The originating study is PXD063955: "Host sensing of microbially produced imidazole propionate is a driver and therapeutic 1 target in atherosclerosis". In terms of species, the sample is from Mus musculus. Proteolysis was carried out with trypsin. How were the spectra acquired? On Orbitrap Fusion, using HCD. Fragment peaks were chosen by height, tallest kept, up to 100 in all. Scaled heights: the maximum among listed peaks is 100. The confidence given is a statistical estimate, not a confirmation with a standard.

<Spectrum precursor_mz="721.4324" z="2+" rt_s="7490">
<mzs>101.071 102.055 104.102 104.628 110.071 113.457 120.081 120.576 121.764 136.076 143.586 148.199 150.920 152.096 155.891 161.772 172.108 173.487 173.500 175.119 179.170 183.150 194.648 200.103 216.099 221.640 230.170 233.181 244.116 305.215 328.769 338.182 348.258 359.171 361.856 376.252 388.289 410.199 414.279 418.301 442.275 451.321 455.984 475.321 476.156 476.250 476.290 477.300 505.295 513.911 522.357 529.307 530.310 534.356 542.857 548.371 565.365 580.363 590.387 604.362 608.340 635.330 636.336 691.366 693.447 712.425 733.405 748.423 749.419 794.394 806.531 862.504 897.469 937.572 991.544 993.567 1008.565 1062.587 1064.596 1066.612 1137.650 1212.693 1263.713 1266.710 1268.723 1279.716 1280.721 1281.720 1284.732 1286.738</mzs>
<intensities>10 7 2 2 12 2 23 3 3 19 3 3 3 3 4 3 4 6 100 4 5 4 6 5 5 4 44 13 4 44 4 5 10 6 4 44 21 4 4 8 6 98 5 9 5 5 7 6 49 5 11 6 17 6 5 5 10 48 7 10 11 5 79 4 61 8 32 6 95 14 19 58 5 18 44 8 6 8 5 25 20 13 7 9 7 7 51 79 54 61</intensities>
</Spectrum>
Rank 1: (tmtpro)-AEMIIEK(tmtpro) (99%)
Elemental formula: C52[13C]14H114N10[15N]4O18S; Calculated monoisotopic mass: 1440.8507 Da; Mass error: -0.3 ppm; Explained intensity: 45%; Source protein: Retinoid-inducible serine carboxypeptidase (Scpep1, Q920A5); Residues: 256-262
Peak identities:
102.06,immonium E
305.22,cleaved tag
348.26,a1
376.25,b1
451.32,y1
477.30,a2
505.30,b2
580.36,y2
608.34,a3
636.34,b3
693.45,y3
712.43,prec-H2O 2+
749.42,b4
806.53,y4
862.50,b5
937.57,y5
991.54,b6
1066.61,y6